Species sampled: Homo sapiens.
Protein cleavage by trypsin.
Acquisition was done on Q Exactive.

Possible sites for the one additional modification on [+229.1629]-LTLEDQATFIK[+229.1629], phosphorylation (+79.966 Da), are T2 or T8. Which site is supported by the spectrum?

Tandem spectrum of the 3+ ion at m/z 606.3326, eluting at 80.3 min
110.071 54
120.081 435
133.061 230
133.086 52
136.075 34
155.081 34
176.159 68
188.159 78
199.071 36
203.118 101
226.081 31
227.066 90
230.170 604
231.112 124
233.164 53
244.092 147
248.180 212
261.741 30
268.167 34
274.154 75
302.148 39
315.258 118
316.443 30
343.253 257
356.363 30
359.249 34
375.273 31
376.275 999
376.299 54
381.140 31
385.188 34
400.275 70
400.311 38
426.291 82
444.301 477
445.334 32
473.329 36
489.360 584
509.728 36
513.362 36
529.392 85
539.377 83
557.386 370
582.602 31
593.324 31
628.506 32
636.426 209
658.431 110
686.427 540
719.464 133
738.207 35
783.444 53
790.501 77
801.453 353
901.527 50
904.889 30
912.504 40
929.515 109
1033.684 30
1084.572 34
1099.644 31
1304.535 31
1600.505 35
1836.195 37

Checked against b2 at 444.301, b3 at 557.386 and b4 at 686.427: T8 fits, no fit for T2. With the modification at T8, the peptide reads [+229.1629]-LTLEDQAT[+79.9663]FIK[+229.1629].

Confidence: 0.99
Peak annotations: 376.28 = y1; 489.36 = y2; 636.43 = y3; 343.25 = b1; 444.30 = b2; 557.39 = b3; 686.43 = b4; 801.45 = b5; 929.52 = b6; 359.25 = y1-17; 719.46 = y4-98; 790.50 = y5-98; 426.29 = b2-18; 539.38 = b3-18; 783.44 = b5-18; 315.26 = a1; 529.39 = a3; 658.43 = a4; 244.09 = internal DQ; 120.08 = imm(F); 230.17 = intact tag